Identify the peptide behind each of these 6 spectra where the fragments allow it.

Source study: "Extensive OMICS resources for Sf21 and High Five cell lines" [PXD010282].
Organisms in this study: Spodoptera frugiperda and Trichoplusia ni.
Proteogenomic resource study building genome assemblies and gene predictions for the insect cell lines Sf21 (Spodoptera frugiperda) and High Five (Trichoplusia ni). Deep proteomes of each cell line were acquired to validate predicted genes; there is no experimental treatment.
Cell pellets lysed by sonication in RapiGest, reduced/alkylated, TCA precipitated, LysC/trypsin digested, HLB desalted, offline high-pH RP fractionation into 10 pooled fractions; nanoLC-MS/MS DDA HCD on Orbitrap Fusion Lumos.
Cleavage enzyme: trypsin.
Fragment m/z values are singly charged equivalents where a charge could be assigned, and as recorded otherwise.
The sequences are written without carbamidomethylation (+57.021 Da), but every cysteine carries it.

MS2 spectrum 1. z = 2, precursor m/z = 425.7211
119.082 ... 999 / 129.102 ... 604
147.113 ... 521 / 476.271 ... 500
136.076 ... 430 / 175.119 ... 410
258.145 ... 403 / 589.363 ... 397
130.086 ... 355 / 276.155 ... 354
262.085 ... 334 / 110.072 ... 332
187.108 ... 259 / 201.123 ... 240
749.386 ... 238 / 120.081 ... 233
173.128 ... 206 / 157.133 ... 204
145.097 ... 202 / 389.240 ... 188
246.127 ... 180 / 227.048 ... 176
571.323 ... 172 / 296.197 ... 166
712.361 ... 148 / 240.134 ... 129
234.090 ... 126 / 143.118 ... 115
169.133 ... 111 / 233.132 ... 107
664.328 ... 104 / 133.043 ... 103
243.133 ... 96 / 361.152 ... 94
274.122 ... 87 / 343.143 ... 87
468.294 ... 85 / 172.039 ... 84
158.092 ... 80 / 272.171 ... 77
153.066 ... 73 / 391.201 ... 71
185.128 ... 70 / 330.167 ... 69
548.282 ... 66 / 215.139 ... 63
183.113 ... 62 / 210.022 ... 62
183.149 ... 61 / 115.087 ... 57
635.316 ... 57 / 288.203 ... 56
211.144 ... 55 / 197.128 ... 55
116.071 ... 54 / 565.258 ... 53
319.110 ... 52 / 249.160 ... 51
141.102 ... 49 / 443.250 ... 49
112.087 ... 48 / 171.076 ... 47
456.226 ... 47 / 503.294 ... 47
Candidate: TCLSLEK
Probability: 0.95
Other candidates: none in contention
Explained intensity: 36% | Neutral mass: 849.428 Da | Stretches of unproven order: none
Peak labels:
119.082 ... 999 = unassigned / 129.102 ... 604 = y1-H2O
147.113 ... 521 = y1 / 476.271 ... 500 = y4
136.076 ... 430 = unassigned / 175.119 ... 410 = unassigned
258.145 ... 403 = y2-H2O / 589.363 ... 397 = unassigned
130.086 ... 355 = y1-NH3 / 276.155 ... 354 = y2
262.085 ... 334 = b2 / 110.072 ... 332 = unassigned
187.108 ... 259 = unassigned / 201.123 ... 240 = unassigned
749.386 ... 238 = y6 / 120.081 ... 233 = unassigned
173.128 ... 206 = unassigned / 157.133 ... 204 = unassigned
145.097 ... 202 = unassigned / 389.240 ... 188 = y3
246.127 ... 180 = unassigned / 227.048 ... 176 = unassigned
571.323 ... 172 = unassigned / 296.197 ... 166 = unassigned
712.361 ... 148 = unassigned / 240.134 ... 129 = unassigned
234.090 ... 126 = a2 / 143.118 ... 115 = unassigned
169.133 ... 111 = unassigned / 233.132 ... 107 = unassigned
664.328 ... 104 = unassigned / 133.043 ... 103 = imm(C(cam))
243.133 ... 96 = unassigned / 361.152 ... 94 = CLS internal
274.122 ... 87 = unassigned / 343.143 ... 87 = CLS-H2O internal
468.294 ... 85 = unassigned / 172.039 ... 84 = unassigned
158.092 ... 80 = unassigned / 272.171 ... 77 = unassigned
153.066 ... 73 = unassigned / 391.201 ... 71 = unassigned
185.128 ... 70 = unassigned / 330.167 ... 69 = SLE internal
548.282 ... 66 = unassigned / 215.139 ... 63 = unassigned
183.113 ... 62 = unassigned / 210.022 ... 62 = unassigned
183.149 ... 61 = unassigned / 115.087 ... 57 = unassigned
635.316 ... 57 = unassigned / 288.203 ... 56 = unassigned
211.144 ... 55 = unassigned / 197.128 ... 55 = unassigned
116.071 ... 54 = unassigned / 565.258 ... 53 = unassigned
319.110 ... 52 = unassigned / 249.160 ... 51 = unassigned
141.102 ... 49 = unassigned / 443.250 ... 49 = LSLE internal
112.087 ... 48 = unassigned / 171.076 ... 47 = unassigned
456.226 ... 47 = unassigned / 503.294 ... 47 = unassigned

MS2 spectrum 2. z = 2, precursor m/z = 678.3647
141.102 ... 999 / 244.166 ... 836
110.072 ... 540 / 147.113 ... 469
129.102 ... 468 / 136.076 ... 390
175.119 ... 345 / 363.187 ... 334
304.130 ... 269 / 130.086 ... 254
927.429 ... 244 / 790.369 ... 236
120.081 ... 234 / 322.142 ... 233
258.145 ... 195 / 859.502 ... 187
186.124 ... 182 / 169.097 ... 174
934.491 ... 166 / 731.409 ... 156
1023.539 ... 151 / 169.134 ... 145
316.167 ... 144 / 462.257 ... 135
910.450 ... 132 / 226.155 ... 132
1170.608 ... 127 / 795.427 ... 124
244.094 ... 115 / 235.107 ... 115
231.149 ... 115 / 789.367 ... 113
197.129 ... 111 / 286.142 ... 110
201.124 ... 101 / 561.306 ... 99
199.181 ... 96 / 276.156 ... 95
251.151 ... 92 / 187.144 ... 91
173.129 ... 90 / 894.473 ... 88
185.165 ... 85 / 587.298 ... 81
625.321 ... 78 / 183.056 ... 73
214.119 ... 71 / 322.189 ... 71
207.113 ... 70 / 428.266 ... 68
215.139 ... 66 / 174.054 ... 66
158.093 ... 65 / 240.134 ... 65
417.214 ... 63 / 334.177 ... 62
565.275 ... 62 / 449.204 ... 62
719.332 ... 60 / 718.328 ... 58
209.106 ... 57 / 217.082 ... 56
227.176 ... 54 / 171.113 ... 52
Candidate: DVAPNKGLADLSR
Probability: 0.35
Other candidates: none in contention
Neutral mass: 1354.715 Da
Peak labels:
141.102 ... 999 = unassigned / 244.166 ... 836 = unassigned
110.072 ... 540 = unassigned / 147.113 ... 469 = unassigned
129.102 ... 468 = unassigned / 136.076 ... 390 = unassigned
175.119 ... 345 = y1 / 363.187 ... 334 = unassigned
304.130 ... 269 = unassigned / 130.086 ... 254 = unassigned
927.429 ... 244 = unassigned / 790.369 ... 236 = unassigned
120.081 ... 234 = unassigned / 322.142 ... 233 = unassigned
258.145 ... 195 = a3 / 859.502 ... 187 = y8
186.124 ... 182 = unassigned / 169.097 ... 174 = unassigned
934.491 ... 166 = unassigned / 731.409 ... 156 = y7
1023.539 ... 151 = unassigned / 169.134 ... 145 = unassigned
316.167 ... 144 = unassigned / 462.257 ... 135 = unassigned
910.450 ... 132 = unassigned / 226.155 ... 132 = unassigned
1170.608 ... 127 = unassigned / 795.427 ... 124 = b8
244.094 ... 115 = unassigned / 235.107 ... 115 = unassigned
231.149 ... 115 = unassigned / 789.367 ... 113 = unassigned
197.129 ... 111 = unassigned / 286.142 ... 110 = b3
201.124 ... 101 = unassigned / 561.306 ... 99 = y5
199.181 ... 96 = unassigned / 276.156 ... 95 = unassigned
251.151 ... 92 = unassigned / 187.144 ... 91 = unassigned
173.129 ... 90 = unassigned / 894.473 ... 88 = unassigned
185.165 ... 85 = unassigned / 587.298 ... 81 = unassigned
625.321 ... 78 = b6 / 183.056 ... 73 = unassigned
214.119 ... 71 = unassigned / 322.189 ... 71 = unassigned
207.113 ... 70 = unassigned / 428.266 ... 68 = unassigned
215.139 ... 66 = unassigned / 174.054 ... 66 = unassigned
158.093 ... 65 = y1-NH3 / 240.134 ... 65 = unassigned
417.214 ... 63 = unassigned / 334.177 ... 62 = unassigned
565.275 ... 62 = unassigned / 449.204 ... 62 = unassigned
719.332 ... 60 = unassigned / 718.328 ... 58 = unassigned
209.106 ... 57 = unassigned / 217.082 ... 56 = unassigned
227.176 ... 54 = unassigned / 171.113 ... 52 = unassigned

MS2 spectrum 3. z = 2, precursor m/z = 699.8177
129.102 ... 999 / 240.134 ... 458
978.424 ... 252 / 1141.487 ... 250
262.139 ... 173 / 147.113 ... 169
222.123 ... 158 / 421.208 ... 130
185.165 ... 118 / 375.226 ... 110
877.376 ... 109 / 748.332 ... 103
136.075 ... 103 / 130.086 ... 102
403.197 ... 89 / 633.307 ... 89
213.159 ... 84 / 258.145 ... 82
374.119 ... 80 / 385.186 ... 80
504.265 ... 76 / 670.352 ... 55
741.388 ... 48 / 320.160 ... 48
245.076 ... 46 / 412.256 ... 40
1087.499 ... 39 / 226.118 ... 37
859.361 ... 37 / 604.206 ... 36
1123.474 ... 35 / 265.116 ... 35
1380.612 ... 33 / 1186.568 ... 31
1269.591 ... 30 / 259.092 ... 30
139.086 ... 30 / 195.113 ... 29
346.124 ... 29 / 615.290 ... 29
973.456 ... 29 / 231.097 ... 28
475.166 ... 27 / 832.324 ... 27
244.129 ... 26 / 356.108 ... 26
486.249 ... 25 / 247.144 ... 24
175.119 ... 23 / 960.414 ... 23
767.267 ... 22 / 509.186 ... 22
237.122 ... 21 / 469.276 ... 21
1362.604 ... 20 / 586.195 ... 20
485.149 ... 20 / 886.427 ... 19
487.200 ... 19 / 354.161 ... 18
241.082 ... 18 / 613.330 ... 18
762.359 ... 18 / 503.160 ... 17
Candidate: no reliable match
Neutral mass: 1397.621 Da

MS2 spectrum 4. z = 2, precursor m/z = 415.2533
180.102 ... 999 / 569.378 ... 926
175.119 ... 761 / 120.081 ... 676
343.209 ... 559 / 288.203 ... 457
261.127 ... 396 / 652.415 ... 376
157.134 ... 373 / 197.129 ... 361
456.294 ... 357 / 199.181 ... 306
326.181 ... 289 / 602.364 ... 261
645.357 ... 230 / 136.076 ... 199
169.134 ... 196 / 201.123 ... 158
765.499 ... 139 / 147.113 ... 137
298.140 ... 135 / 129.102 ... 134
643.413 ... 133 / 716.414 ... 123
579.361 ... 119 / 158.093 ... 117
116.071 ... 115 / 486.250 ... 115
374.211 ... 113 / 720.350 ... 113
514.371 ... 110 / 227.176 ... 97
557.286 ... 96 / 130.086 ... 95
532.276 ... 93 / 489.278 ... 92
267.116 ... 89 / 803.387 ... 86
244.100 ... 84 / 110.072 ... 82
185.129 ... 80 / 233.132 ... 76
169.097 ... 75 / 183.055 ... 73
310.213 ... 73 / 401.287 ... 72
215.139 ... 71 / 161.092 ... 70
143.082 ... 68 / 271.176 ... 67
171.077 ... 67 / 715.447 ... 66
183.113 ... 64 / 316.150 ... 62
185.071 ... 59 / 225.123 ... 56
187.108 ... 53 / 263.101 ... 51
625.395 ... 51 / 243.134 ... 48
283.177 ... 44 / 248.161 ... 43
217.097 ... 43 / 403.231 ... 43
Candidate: LM(+15.99)LLPAR
Probability: 0.80
Other candidates: none in contention
Neutral mass: 828.492 Da
Peak labels:
180.102 ... 999 = unassigned / 569.378 ... 926 = y5
175.119 ... 761 = y1 / 120.081 ... 676 = unassigned
343.209 ... 559 = y3 / 288.203 ... 457 = unassigned
261.127 ... 396 = b2 / 652.415 ... 376 = y6-CH4SO
157.134 ... 373 = unassigned / 197.129 ... 361 = b2-CH4SO
456.294 ... 357 = y4 / 199.181 ... 306 = unassigned
326.181 ... 289 = y3-NH3 / 602.364 ... 261 = unassigned
645.357 ... 230 = unassigned / 136.076 ... 199 = unassigned
169.134 ... 196 = unassigned / 201.123 ... 158 = unassigned
765.499 ... 139 = unassigned / 147.113 ... 137 = unassigned
298.140 ... 135 = unassigned / 129.102 ... 134 = unassigned
643.413 ... 133 = unassigned / 716.414 ... 123 = y6
579.361 ... 119 = unassigned / 158.093 ... 117 = y1-NH3
116.071 ... 115 = unassigned / 486.250 ... 115 = unassigned
374.211 ... 113 = b3 / 720.350 ... 113 = unassigned
514.371 ... 110 = unassigned / 227.176 ... 97 = unassigned
557.286 ... 96 = unassigned / 130.086 ... 95 = unassigned
532.276 ... 93 = unassigned / 489.278 ... 92 = unassigned
267.116 ... 89 = unassigned / 803.387 ... 86 = unassigned
244.100 ... 84 = unassigned / 110.072 ... 82 = unassigned
185.129 ... 80 = unassigned / 233.132 ... 76 = a2
169.097 ... 75 = unassigned / 183.055 ... 73 = unassigned
310.213 ... 73 = b3-CH4SO / 401.287 ... 72 = unassigned
215.139 ... 71 = unassigned / 161.092 ... 70 = unassigned
143.082 ... 68 = unassigned / 271.176 ... 67 = unassigned
171.077 ... 67 = unassigned / 715.447 ... 66 = unassigned
183.113 ... 64 = unassigned / 316.150 ... 62 = unassigned
185.071 ... 59 = unassigned / 225.123 ... 56 = unassigned
187.108 ... 53 = unassigned / 263.101 ... 51 = unassigned
625.395 ... 51 = unassigned / 243.134 ... 48 = unassigned
283.177 ... 44 = unassigned / 248.161 ... 43 = unassigned
217.097 ... 43 = unassigned / 403.231 ... 43 = unassigned

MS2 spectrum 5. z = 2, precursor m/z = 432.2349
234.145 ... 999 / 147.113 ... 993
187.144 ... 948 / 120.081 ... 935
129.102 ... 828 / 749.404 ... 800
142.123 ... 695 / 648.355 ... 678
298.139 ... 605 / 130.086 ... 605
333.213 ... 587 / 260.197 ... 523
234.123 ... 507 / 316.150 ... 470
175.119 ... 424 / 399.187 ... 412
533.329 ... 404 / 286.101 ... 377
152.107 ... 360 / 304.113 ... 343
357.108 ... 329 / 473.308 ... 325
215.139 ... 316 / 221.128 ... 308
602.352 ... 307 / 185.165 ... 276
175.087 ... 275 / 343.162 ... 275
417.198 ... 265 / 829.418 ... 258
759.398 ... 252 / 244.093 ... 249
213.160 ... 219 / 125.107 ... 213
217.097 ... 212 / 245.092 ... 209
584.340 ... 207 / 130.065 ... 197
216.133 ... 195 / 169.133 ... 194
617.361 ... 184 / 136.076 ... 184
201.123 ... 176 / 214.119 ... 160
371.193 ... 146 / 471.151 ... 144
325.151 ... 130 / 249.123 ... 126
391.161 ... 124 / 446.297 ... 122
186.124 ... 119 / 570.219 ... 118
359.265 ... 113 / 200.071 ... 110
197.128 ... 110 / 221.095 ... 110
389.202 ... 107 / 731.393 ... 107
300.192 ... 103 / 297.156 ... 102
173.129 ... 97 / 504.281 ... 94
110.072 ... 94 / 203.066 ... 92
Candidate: NFENVLK
Probability: 0.95
Other candidates: none in contention
Explained intensity: 30% | Neutral mass: 862.455 Da | Stretches of unproven order: N1-F2
Peak labels:
234.145 ... 999 = unassigned / 147.113 ... 993 = y1
187.144 ... 948 = unassigned / 120.081 ... 935 = imm(F)
129.102 ... 828 = y1-H2O / 749.404 ... 800 = unassigned
142.123 ... 695 = unassigned / 648.355 ... 678 = unassigned
298.139 ... 605 = unassigned / 130.086 ... 605 = y1-NH3
333.213 ... 587 = unassigned / 260.197 ... 523 = y2
234.123 ... 507 = a2 / 316.150 ... 470 = unassigned
175.119 ... 424 = unassigned / 399.187 ... 412 = unassigned
533.329 ... 404 = unassigned / 286.101 ... 377 = unassigned
152.107 ... 360 = unassigned / 304.113 ... 343 = unassigned
357.108 ... 329 = unassigned / 473.308 ... 325 = y4
215.139 ... 316 = unassigned / 221.128 ... 308 = unassigned
602.352 ... 307 = y5 / 185.165 ... 276 = unassigned
175.087 ... 275 = unassigned / 343.162 ... 275 = ENV internal
417.198 ... 265 = unassigned / 829.418 ... 258 = unassigned
759.398 ... 252 = unassigned / 244.093 ... 249 = unassigned
213.160 ... 219 = unassigned / 125.107 ... 213 = unassigned
217.097 ... 212 = unassigned / 245.092 ... 209 = b2-NH3
584.340 ... 207 = y5-H2O / 130.065 ... 197 = unassigned
216.133 ... 195 = unassigned / 169.133 ... 194 = unassigned
617.361 ... 184 = unassigned / 136.076 ... 184 = unassigned
201.123 ... 176 = unassigned / 214.119 ... 160 = unassigned
371.193 ... 146 = unassigned / 471.151 ... 144 = unassigned
325.151 ... 130 = ENV-H2O internal / 249.123 ... 126 = unassigned
391.161 ... 124 = b3 / 446.297 ... 122 = unassigned
186.124 ... 119 = unassigned / 570.219 ... 118 = unassigned
359.265 ... 113 = y3 / 200.071 ... 110 = unassigned
197.128 ... 110 = unassigned / 221.095 ... 110 = unassigned
389.202 ... 107 = unassigned / 731.393 ... 107 = unassigned
300.192 ... 103 = unassigned / 297.156 ... 102 = unassigned
173.129 ... 97 = unassigned / 504.281 ... 94 = unassigned
110.072 ... 94 = unassigned / 203.066 ... 92 = unassigned

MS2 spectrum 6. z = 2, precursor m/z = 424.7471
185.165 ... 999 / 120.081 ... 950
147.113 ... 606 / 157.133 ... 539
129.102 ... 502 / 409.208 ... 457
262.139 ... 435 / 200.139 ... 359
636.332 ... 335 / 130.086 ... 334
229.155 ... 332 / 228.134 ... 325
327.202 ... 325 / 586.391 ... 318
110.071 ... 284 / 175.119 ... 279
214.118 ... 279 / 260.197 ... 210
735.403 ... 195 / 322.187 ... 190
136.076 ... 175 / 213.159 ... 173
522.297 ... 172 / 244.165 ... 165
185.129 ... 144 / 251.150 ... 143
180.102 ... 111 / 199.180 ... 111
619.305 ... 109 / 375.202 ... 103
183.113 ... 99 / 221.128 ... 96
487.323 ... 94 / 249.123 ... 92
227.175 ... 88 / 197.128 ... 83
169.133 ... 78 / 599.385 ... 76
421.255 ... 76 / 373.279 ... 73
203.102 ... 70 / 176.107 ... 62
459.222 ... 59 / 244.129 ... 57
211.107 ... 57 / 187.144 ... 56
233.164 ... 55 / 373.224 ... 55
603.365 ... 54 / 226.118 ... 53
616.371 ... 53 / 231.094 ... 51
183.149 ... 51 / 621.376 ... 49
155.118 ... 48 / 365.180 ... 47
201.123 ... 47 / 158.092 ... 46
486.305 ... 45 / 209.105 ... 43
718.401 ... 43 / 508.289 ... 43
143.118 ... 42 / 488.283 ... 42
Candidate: LVNLFDK
Probability: 0.95
Other candidates: none in contention
Explained intensity: 56% | Neutral mass: 847.480 Da | Stretches of unproven order: none
Peak labels:
185.165 ... 999 = a2 / 120.081 ... 950 = imm(F)
147.113 ... 606 = y1 / 157.133 ... 539 = unassigned
129.102 ... 502 = y1-H2O / 409.208 ... 457 = y3
262.139 ... 435 = y2 / 200.139 ... 359 = NL-CO internal
636.332 ... 335 = y5 / 130.086 ... 334 = y1-NH3
229.155 ... 332 = unassigned / 228.134 ... 325 = NL internal
327.202 ... 325 = b3 / 586.391 ... 318 = unassigned
110.071 ... 284 = unassigned / 175.119 ... 279 = unassigned
214.118 ... 279 = VN internal / 260.197 ... 210 = unassigned
735.403 ... 195 = y6 / 322.187 ... 190 = unassigned
136.076 ... 175 = unassigned / 213.159 ... 173 = b2
522.297 ... 172 = unassigned / 244.165 ... 165 = unassigned
185.129 ... 144 = unassigned / 251.150 ... 143 = unassigned
180.102 ... 111 = unassigned / 199.180 ... 111 = unassigned
619.305 ... 109 = y5-NH3 / 375.202 ... 103 = NLF internal
183.113 ... 99 = unassigned / 221.128 ... 96 = unassigned
487.323 ... 94 = unassigned / 249.123 ... 92 = unassigned
227.175 ... 88 = unassigned / 197.128 ... 83 = unassigned
169.133 ... 78 = unassigned / 599.385 ... 76 = unassigned
421.255 ... 76 = unassigned / 373.279 ... 73 = unassigned
203.102 ... 70 = unassigned / 176.107 ... 62 = unassigned
459.222 ... 59 = unassigned / 244.129 ... 57 = y2-H2O
211.107 ... 57 = unassigned / 187.144 ... 56 = unassigned
233.164 ... 55 = unassigned / 373.224 ... 55 = unassigned
603.365 ... 54 = unassigned / 226.118 ... 53 = unassigned
616.371 ... 53 = unassigned / 231.094 ... 51 = unassigned
183.149 ... 51 = unassigned / 621.376 ... 49 = unassigned
155.118 ... 48 = unassigned / 365.180 ... 47 = unassigned
201.123 ... 47 = unassigned / 158.092 ... 46 = unassigned
486.305 ... 45 = unassigned / 209.105 ... 43 = unassigned
718.401 ... 43 = unassigned / 508.289 ... 43 = unassigned
143.118 ... 42 = unassigned / 488.283 ... 42 = unassigned